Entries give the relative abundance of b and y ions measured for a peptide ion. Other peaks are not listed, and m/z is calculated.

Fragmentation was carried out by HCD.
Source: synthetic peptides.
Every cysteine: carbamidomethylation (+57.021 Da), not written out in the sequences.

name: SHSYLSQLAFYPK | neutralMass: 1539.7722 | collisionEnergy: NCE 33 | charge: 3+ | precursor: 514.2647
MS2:
- 147.11: 0.26 = y1
- 225.10: 0.26 = b2
- 244.17: 1.00 = y2
- 294.64: 0.04 = b5^2
- 312.13: 0.12 = b3
- 338.16: 0.04 = b6^2
- 369.71: 0.03 = y6^2
- 407.23: 0.33 = y3
- 475.19: 0.30 = b4
- 554.30: 0.26 = y4
- 588.28: 0.33 = b5
- 625.33: 0.56 = y5
- 675.31: 0.09 = b6
- 738.42: 0.29 = y6
- 803.37: 0.19 = b7
- 866.48: 0.04 = y7
- 987.49: 0.03 = b9

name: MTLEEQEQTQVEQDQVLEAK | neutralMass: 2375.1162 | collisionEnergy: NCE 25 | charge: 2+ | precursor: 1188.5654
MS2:
- 218.15: 0.27 = y2
- 347.19: 0.39 = y3
- 460.28: 0.45 = y4
- 475.22: 0.09 = b4
- 559.34: 0.17 = y5
- 604.26: 0.08 = b5
- 687.40: 0.08 = y6
- 732.32: 0.19 = b6
- 802.43: 0.06 = y7
- 861.37: 0.25 = b7
- 930.49: 0.32 = y8
- 989.42: 0.26 = b8
- 1015.98: 0.06 = y17^2
- 1059.53: 1.00 = y9
- 1090.47: 0.23 = b9
- 1158.60: 0.50 = y10
- 1218.53: 0.19 = b10
- 1286.66: 0.37 = y11
- 1317.60: 0.26 = b11
- 1387.71: 0.58 = y12
- 1446.64: 0.07 = b12
- 1515.76: 0.27 = y13
- 1644.81: 0.24 = y14
- 1901.91: 0.06 = y16

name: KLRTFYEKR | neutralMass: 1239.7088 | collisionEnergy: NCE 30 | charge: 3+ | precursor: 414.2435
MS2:
- 175.12: 0.27 = y1
- 298.16: 0.04 = y4^2
- 303.21: 0.26 = y2
- 405.24: 0.02 = b6^2
- 432.26: 0.16 = y3
- 500.27: 0.16 = y7^2
- 556.81: 1.00 = y8^2
- 595.32: 0.11 = y4
- 742.39: 0.02 = y5
- 843.44: 0.02 = y6
- 938.51: 0.03 = b7

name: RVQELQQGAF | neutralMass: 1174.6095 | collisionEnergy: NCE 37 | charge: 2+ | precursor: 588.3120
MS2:
- 166.09: 0.92 = y1
- 237.12: 0.17 = y2
- 256.18: 0.06 = b2
- 294.14: 0.02 = y3
- 313.68: 0.13 = b5^2
- 377.71: 0.12 = b6^2
- 384.24: 0.24 = b3
- 422.20: 0.03 = y4
- 441.74: 0.07 = b7^2
- 470.25: 0.35 = b8^2
- 513.28: 1.00 = b4
- 626.36: 0.94 = b5
- 754.42: 0.92 = b6
- 882.48: 0.22 = b7
- 939.50: 0.49 = b8
- 1010.54: 0.16 = b9

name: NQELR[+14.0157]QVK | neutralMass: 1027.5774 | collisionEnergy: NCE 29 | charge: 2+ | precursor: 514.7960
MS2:
- 147.11: 0.56 = y1
- 243.11: 0.56 = b2
- 246.18: 0.25 = y2
- 372.15: 0.26 = b3
- 392.21: 0.36 = b6^2
- 393.75: 0.81 = y6^2
- 441.74: 0.07 = b7^2
- 457.77: 0.54 = y7^2
- 544.36: 0.28 = y4
- 655.35: 0.05 = b5
- 657.44: 0.44 = y5
- 783.41: 0.30 = b6
- 786.48: 1.00 = y6
- 882.48: 0.46 = b7

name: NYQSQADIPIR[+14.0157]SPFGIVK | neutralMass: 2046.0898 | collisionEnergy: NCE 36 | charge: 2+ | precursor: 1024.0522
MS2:
- 147.11: 0.16 = y1
- 246.18: 0.24 = y2
- 278.11: 0.32 = b2
- 406.17: 0.49 = b3
- 416.29: 0.07 = y4
- 493.20: 0.18 = b4
- 564.35: 0.04 = y10^2
- 660.41: 0.07 = y6
- 747.44: 0.07 = y7
- 807.33: 0.06 = b7
- 917.56: 0.04 = y8
- 1127.69: 1.00 = y10
- 1240.78: 0.64 = y11
- 1355.80: 0.22 = y12
- 1426.84: 0.33 = y13
- 1554.90: 0.07 = y14
- 1641.93: 0.23 = y15

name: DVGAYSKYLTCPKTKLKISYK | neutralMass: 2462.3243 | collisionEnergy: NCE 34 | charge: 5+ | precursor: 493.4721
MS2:
- 147.11: 1.00 = y1
- 199.11: 0.07 = y3^2
- 215.10: 0.40 = b2
- 272.12: 0.06 = b3
- 310.18: 0.32 = y2
- 397.21: 0.51 = y3
- 402.59: 0.06 = y10^3
- 455.94: 0.06 = y11^3
- 489.62: 0.07 = y12^3
- 490.81: 0.11 = y8^2
- 510.29: 0.47 = y4
- 527.31: 0.07 = y13^3
- 554.86: 0.08 = y9^2
- 581.67: 0.08 = y14^3
- 603.38: 0.55 = y10^2
- 624.37: 0.32 = y15^3
- 638.39: 0.22 = y5
- 653.38: 0.33 = y16^3
- 683.40: 0.33 = y11^2
- 707.73: 0.37 = y17^3
- 733.92: 0.48 = y12^2
- 751.47: 0.15 = y6
- 790.47: 0.40 = y13^2
- 872.00: 0.52 = y14^2
- 879.57: 0.10 = y7
- 936.04: 0.09 = y15^2
- 979.56: 0.08 = y16^2
- 980.61: 0.20 = y8
- 1205.76: 0.07 = y10